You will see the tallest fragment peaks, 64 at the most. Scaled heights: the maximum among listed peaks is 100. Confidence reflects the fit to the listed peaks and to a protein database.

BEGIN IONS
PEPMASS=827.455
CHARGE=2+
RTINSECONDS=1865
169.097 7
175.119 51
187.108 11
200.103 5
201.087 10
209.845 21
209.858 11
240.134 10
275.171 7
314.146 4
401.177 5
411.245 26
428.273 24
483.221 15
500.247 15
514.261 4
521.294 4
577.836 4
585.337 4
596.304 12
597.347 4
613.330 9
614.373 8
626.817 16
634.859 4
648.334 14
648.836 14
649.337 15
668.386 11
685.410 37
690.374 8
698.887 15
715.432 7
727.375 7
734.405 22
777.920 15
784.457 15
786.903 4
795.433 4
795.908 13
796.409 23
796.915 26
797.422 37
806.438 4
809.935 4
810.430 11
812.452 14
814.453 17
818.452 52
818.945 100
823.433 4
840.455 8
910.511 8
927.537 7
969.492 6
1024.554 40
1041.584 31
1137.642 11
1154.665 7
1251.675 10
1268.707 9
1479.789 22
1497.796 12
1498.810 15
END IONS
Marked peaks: 169.097 [b2-H2O], 175.119 [y1], 187.108 [b2], 200.103 [AQ internal], 201.087 [EA internal], 240.134 [b3-H2O], 314.146 [AQN internal], 401.177 [SAQN internal], 411.245 [y3-NH3], 428.273 [y3], 483.221 [b5-NH3], 500.247 [b5], 521.294 [y9^2+], 577.836 [y10^2+], 585.337 [a6], 596.304 [b6-NH3], 597.347 [y5-NH3], 613.330 [b6], 614.373 [y5], 634.859 [y11^2+], 668.386 [y6-NH3], 685.410 [y6], 690.374 [y12-NH3^2+], 698.887 [y12^2+], 727.375 [b7], 734.405 [y13^2+], 777.920 [y14^2+], 797.422 [y7-NH3], 814.453 [y7], 818.452 [precursor-H2O^2+], 818.945 [precursor-NH3^2+], 823.433 [b8-NH3], 840.455 [b8], 910.511 [y8-NH3], 927.537 [y8], 969.492 [b9], 1024.554 [y9-NH3], 1041.584 [y9], 1137.642 [y10-NH3], 1154.665 [y10], 1251.675 [y11-NH3], 1268.707 [y11], 1479.789 [b14]
Top hit: VSAQNINIEASVPRR
How sure: 0.99
Molecular formula: C69H120N24O23
Theoretical neutral mass: 1652.8958 Da
Intensity explained: 74%
Bonds covered: 12 of 14
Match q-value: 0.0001
Protein's organism: Synechocystis sp.
Neutral mass: 1652.895 Da

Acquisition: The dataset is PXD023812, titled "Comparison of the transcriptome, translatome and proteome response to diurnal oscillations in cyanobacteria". Source organism: Synechocystis sp. PCC 6803 substr. GT-I. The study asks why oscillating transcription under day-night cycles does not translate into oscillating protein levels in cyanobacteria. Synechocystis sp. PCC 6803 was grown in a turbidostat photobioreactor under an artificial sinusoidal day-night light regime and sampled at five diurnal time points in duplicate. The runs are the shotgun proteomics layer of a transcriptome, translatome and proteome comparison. Conditions of this sample: strain: PCC 6803 substrain GT-I; material: cells; medium: BG-11; setting: turbidostat photobioreactor, artificial day-night light regime, 7% CO2. The sample was digested using trypsin. The instrument in this experiment was Q Exactive HF; ions were fragmented by HCD.